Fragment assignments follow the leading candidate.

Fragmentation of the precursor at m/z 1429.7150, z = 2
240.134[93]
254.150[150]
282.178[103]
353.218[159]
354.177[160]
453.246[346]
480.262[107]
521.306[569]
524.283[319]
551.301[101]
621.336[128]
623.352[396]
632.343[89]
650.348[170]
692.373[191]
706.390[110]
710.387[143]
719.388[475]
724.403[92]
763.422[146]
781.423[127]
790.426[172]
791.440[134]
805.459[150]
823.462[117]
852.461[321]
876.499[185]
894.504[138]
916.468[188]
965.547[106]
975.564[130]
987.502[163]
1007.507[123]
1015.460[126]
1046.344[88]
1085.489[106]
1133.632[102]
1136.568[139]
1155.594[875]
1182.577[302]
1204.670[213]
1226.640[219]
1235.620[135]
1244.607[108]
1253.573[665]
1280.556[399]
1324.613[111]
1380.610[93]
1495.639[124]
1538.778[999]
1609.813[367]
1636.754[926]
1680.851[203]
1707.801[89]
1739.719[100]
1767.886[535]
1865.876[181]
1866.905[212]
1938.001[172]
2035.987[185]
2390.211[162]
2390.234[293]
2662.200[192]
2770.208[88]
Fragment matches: 1538.778: y18-H3PO4, 1636.754: y18, 1155.594: y13-H3PO4, 1253.573: y13, 521.306: b6-H2O, 1767.886: y21-H3PO4, 719.388: y7, 1609.813: y19-H3PO4, 453.246: internal-PAGGAV, 2390.234: y29-H3PO4, 1226.640: y14-H3PO4, 1204.670: b15-H2O, 1680.851: y20-H3PO4, 916.468: y10-H3PO4, 2035.987: y23, 876.499: b11-H2O, 1865.876: y21, 1938.001: y23-H3PO4, 790.426: y8, 987.502: y11-H3PO4, 354.177: internal-PAGGA, 353.218: b4-H2O, 805.459: b10-H2O, 254.150: b3-H2O, 894.504: b11, 1235.620: y29-H2O^2, 975.564: b12-H2O, 823.462: b10, 1324.613: y14, 706.390: b9-H2O, 1244.607: y29^2, 480.262: y4, 1085.489: y11, 1133.632: b14-H2O, 551.301: y5, 240.134: internal-AAP, 724.403: b9, 1707.801: y19
Suggested sequence: LASVPAGGAVAVSAAPGSAAPAAGS(ph)APAAAEEK(+4)
How sure: 0.99
PTMs: phosphorylation on S25 and a SILAC label on K33
Calculated mass: 2857.4161 Da
Backbone bonds with an ion: 14 of 32
Protein match: Large ribosomal subunit protein P2 (RPLP2, P05387)
Position in protein: 62-94
Organism: Homo sapiens
Precursor neutral mass: 2857.415 Da
Order taken from the database: L1-V4, P5-A9, S13-A14, P16-A19, P21-A22, A23-S25, P27-A28, A30-K33

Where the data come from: Origin (species): Homo sapiens. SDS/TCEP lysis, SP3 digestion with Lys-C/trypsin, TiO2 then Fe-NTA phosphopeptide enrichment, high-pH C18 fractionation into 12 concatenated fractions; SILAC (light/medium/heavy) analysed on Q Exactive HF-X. The enzyme used for digestion was trypsin. The peptides were measured on Q Exactive HF-X. Peaks come from MaxQuant's processed lists, in which most multiply charged fragments are given as 1+.